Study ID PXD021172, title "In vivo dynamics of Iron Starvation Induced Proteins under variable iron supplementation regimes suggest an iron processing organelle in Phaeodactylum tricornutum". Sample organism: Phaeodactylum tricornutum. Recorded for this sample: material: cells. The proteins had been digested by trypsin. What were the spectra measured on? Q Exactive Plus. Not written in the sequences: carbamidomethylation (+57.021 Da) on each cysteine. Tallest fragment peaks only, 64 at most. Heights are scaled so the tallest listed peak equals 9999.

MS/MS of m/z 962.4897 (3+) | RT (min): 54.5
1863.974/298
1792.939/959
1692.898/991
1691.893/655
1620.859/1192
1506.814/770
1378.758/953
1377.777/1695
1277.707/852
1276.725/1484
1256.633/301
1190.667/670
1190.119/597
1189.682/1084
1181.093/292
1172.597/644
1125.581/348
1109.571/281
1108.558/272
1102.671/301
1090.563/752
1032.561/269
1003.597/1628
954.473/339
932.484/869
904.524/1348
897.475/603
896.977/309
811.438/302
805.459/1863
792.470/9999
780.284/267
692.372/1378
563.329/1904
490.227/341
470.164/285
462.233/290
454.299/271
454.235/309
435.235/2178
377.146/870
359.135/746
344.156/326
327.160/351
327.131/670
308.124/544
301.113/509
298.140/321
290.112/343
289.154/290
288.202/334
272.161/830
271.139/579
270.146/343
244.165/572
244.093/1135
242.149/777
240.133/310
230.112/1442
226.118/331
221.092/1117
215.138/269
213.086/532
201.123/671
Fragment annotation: 201.123 internal SL, 221.092 b2, 242.149 internal LQ, 244.093 internal NE, 272.161 internal SLA, 290.112 b3-H2O, 308.124 b3, 377.146 b4-H2O, 435.235 y3, 490.227 b5-H2O, 563.329 y4, 692.372 y5, 805.459 y6, 896.977 y16²⁺, 897.475 y16²⁺ iso1, 904.524 y7, 932.484 y17²⁺, 1003.597 y8, 1032.561 y19²⁺, 1102.671 y9, 1125.581 y21²⁺, 1181.093 y22-NH3²⁺, 1189.682 y10, 1276.725 y11, 1377.777 y12, 1506.814 y13, 1620.859 y14, 1691.893 y15, 1692.898 y15 iso1, 1792.939 y16, 1863.974 y17
Assignment: GYSSLQADSLATANETSSVVVLEKPYR
Assignment confidence: 99%
Mods: none | Chemical formula: C125H201N33O45 | Theoretical neutral mass: 2884.4454 Da | Share of listed intensity explained: 53% | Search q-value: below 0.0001 | Protein: Uncharacterized protein (PHATRDRAFT_49509, B7GAU8) | Protein positions: 128-154 | Precursor neutral mass: 2884.447 Da | Order not fixed by the main ion series: G1-Y2, S4-Q6, A7-D8, S9-L10, P25-R27